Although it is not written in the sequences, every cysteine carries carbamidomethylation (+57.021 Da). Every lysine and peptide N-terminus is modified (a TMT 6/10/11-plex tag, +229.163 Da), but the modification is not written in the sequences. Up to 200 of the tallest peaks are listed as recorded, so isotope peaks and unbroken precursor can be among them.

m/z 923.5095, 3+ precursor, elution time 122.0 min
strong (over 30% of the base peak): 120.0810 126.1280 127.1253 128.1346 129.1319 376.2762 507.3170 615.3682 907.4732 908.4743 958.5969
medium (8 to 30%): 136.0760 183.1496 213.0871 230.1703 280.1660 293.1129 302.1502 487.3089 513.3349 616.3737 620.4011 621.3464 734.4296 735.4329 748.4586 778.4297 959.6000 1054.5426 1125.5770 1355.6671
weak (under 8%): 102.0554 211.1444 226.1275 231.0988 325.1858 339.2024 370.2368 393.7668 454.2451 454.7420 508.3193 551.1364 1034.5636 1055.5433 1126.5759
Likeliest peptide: GSLQYEFATEILQTPIQLMK - low; or GSLQYEFATEILQTPLQLMK - low
I/L variants: identical fragment masses.
Peak assignments for the leading candidate: 102.0554 immonium E, 120.0810 immonium F, 126.1280 reporter ion, 127.1253 reporter ion, 128.1346 reporter ion, 129.1319 reporter ion, 136.0760 immonium Y, 183.1496 int. PI-CO, 211.1444 int. PI, 213.0871 int. TE-H2O, 230.1703 tag ion, 231.0988 int. TE, 293.1129 int. YE, 339.2024 int. PIQ, 376.2762 y1, 487.3089 b3, 507.3170 y2, 508.3193 y2 iso1, 615.3682 b4, 616.3737 b4 iso1, 620.4011 y3, 748.4586 y4, 778.4297 b5, 907.4732 b6, 908.4743 b6 iso1, 958.5969 y6, 959.6000 y6 iso1, 1054.5426 b7, 1055.5433 b7 iso1, 1125.5770 b8, 1126.5759 b8 iso1, 1355.6671 b10

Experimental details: The sample is from Danio rerio. Recorded for this sample: material: testis; time: 21 days exposure. Protease for the digest: trypsin. Instrument of acquisition: Q Exactive.